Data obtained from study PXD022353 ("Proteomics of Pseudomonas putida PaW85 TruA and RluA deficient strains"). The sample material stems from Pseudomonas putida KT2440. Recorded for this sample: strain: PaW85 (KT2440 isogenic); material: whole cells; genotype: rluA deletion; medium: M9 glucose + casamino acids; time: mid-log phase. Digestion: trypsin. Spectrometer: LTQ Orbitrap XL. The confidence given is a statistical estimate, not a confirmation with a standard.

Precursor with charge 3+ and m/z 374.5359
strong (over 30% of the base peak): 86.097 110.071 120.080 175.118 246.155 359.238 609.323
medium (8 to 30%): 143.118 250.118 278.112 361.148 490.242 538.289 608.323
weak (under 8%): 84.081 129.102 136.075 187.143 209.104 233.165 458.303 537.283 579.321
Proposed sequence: NYTIGDVIAR [confident]
Modifications: none
Bonds covered: 5 of 9
Observed mass: 1120.586 Da
Labelled peaks: 175.118: y1, 246.155: y2, 359.238: y3, 458.303: y4, 278.112: b2, 361.148: b3-H2O, 250.118: a2, 86.097: imm. L/I, 136.075: imm. Y